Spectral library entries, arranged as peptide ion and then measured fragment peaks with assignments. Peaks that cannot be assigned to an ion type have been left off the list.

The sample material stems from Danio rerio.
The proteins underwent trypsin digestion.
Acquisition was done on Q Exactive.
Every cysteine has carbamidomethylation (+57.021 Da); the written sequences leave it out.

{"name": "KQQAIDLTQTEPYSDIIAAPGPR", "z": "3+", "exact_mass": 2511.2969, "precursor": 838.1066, "ions": [[175.120,12,"y1"],[197.129,4,"int. LT-18"],[201.123,7,"int. ID-28"],[212.103,13,"int. TQ-18"],[215.139,5,"int. LT"],[229.118,5,"int. ID"],[230.113,8,"int. TQ"],[233.128,19,"int. PY-28"],[251.103,10,"int. YS"],[261.124,12,"int. PY"],[348.155,6,"int. PYS"],[369.250,6,"int. IIAA"],[409.221,11,"y4-17"],[426.245,31,"y4"],[456.254,4,"b4"],[463.182,22,"int. PYSD"],[497.282,27,"y5"],[555.295,6,"b10-18(2+)"],[568.320,33,"y6"],[569.335,24,"b5"],[576.263,5,"int. PYSDI"],[619.827,5,"b11-18(2+)"],[628.839,7,"b11(2+)"],[681.405,44,"y7"],[684.367,12,"b6"],[794.487,20,"y8"],[797.455,15,"b7"],[880.490,7,"b8-18"],[898.504,12,"b8"],[909.507,10,"y9"],[996.550,31,"y10"],[1008.538,29,"b9-18"],[1009.539,33,"b9-17"],[1026.553,7,"b9"],[1109.585,4,"b10-18"],[1119.580,9,"y21-18(2+)"],[1127.592,4,"b10"],[1159.620,13,"y11"],[1160.606,8,"b22-18(2+)"],[1238.637,9,"b11-18"],[1256.659,100,"b11"],[1385.700,6,"y13"]]}
Estimated probability: 99%

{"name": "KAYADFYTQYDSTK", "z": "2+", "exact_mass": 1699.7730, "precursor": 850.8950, "ions": [[120.081,20,"imm F"],[129.103,100,"y1-18"],[130.087,21,"y1-17"],[136.076,33,"imm Y"],[147.113,35,"y1"],[182.129,5,"b2-18"],[183.113,10,"b2-17"],[200.139,12,"b2"],[248.162,8,"y2"],[335.192,17,"y3"],[345.193,9,"b3-18"],[363.201,6,"b3"],[393.179,6,"int. YTQ"],[434.241,8,"b4"],[450.220,10,"y4"],[549.265,13,"b5"],[613.283,23,"y5"],[696.334,33,"b6"],[741.344,7,"y6"],[841.892,10,"prec-18(2+)"],[842.394,36,"y7"],[942.427,6,"b8-18"],[1005.456,21,"y8"],[1071.490,5,"b9-17"],[1088.501,11,"b9"],[1152.529,24,"y9"],[1267.553,26,"y10"],[1338.598,22,"y11"],[1501.656,20,"y12"],[1572.695,15,"y13"]]}
Estimated probability: 99%

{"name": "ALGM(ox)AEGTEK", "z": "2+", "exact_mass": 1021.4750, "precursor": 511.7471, "ions": [[74.061,8,"imm T"],[84.045,11,"imm E-18"],[84.081,44,"imm K-17"],[86.097,90,"imm L/I"],[101.108,9,"imm K"],[102.055,9,"imm E"],[129.102,72,"y1-18"],[130.086,24,"y1-17"],[147.112,66,"y1"],[157.133,100,"a2"],[185.128,21,"b2"],[242.150,10,"b3"],[258.145,9,"y2-18"],[276.101,5,"int. GM(ox)A"],[276.155,8,"y2"],[434.228,11,"y4"],[503.227,7,"prec-17(2+)"],[503.728,8,"prec-17(2+) isotope"],[563.267,6,"y5"],[634.301,24,"y6"],[774.362,35,"y8-64"],[838.358,26,"y8"]]}
Estimated probability: 99%

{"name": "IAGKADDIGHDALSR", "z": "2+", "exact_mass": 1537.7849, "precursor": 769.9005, "ions": [[110.071,4,"imm H"],[157.133,14,"a2"],[175.119,16,"y1"],[185.129,16,"b2"],[186.123,70,"int. GK"],[242.150,5,"b3"],[245.125,2,"y2-17"],[257.160,17,"int. AGK"],[262.151,10,"y2"],[302.097,3,"int. ADD"],[315.166,3,"int. KAD"],[328.197,7,"int. AGKA"],[370.245,13,"b4"],[372.188,7,"int. GKAD"],[375.234,6,"y3"],[378.196,3,"y7(2+)"],[387.187,3,"int. DALS"],[413.288,3,"a5"],[423.270,12,"b5-18"],[430.194,3,"int. KADD"],[441.282,19,"b5"],[446.272,46,"y4"],[549.764,3,"y10(2+)"],[556.308,11,"b6"],[561.299,16,"y5"],[585.283,17,"y11(2+)"],[640.818,3,"y12-17(2+)"],[649.328,17,"y12(2+)"],[668.833,6,"y13-18(2+)"],[671.335,19,"b7"],[677.838,64,"y13(2+)"],[698.357,19,"y6"],[704.352,7,"y14-18(2+)"],[713.356,52,"y14(2+)"],[755.379,80,"y7"],[760.892,16,"prec-18(2+)"],[784.419,8,"b8"],[868.462,62,"y8"],[965.482,2,"y9-18"],[966.465,2,"y9-17"],[978.495,4,"b10"],[983.490,40,"y9"],[1075.512,2,"b11-18"],[1080.509,3,"y10-18"],[1081.499,4,"y10-17"],[1093.531,11,"b11"],[1098.517,56,"y10"],[1151.544,4,"y11-18"],[1169.553,100,"y11"],[1277.647,2,"b13"],[1297.639,3,"y12"],[1354.673,18,"y13"]]}
Estimated probability: 99%

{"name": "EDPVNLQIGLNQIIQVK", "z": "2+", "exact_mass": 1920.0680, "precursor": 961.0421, "ions": [[147.112,53,"y1"],[217.081,16,"a2"],[245.076,21,"b2"],[246.181,27,"y2"],[311.170,71,"int. PVN"],[324.118,19,"b3-18"],[356.192,28,"int. NLQ"],[357.214,27,"y3-17"],[374.238,35,"y3"],[423.187,23,"b4-18"],[424.254,18,"int. PVNL"],[487.322,35,"y4"],[537.228,16,"b5-18"],[552.314,17,"int. PVNLQ"],[555.235,29,"b5"],[650.310,32,"b6-18"],[665.399,21,"int. PVNLQI"],[668.323,29,"b6"],[779.362,16,"b7-17"],[842.513,15,"y7"],[1012.615,100,"y9"],[1125.698,69,"y10"],[1236.713,32,"y11-17"],[1253.758,37,"y11"],[1366.838,31,"y12"],[1480.879,36,"y13"]]}
Estimated probability: 98%